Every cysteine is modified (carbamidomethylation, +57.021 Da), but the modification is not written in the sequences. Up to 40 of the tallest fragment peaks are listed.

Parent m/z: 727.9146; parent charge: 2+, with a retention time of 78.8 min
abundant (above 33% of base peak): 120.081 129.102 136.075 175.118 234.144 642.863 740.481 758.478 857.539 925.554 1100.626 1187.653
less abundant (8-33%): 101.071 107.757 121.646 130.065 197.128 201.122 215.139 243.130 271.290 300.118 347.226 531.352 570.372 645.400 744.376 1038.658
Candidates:
* LGPSDQVLNALLSK (almost certain, 99%)
Mods: none
Elemental formula: C64H111N17O21
Calculated monoisotopic mass: 1453.8140 Da
Precursor mass error: +0.4 ppm
Matched intensity: 57%
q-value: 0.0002
Protein: Uncharacterized protein (ASPBRDRAFT_51720, A0A1L9UWX1)
Residues: 550-563
Taxon: Aspergillus brasiliensis
Precursor neutral mass: 1453.815 Da
Ion assignments: 101.071 = imm Q; 129.102 = y(1)-H2O; 201.122 = internal LS; 234.144 = y(2); 300.118 = internal PSD; 347.226 = y(3); 531.352 = y(5); 642.863 = y(12)++; 645.400 = y(6); 740.481 = y(7)-H2O; 758.478 = y(7); 857.539 = y(8); 1100.626 = y(10); 1187.653 = y(11)

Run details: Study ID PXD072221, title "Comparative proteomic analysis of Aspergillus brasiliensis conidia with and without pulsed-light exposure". Sample: Aspergillus brasiliensis CBS 101740. Experimental condition: strain: CBS 101740; material: conidia; treatment: untreated control; dose: 0 J/cm2. Cleavage enzyme: trypsin. Measured on Q Exactive HF.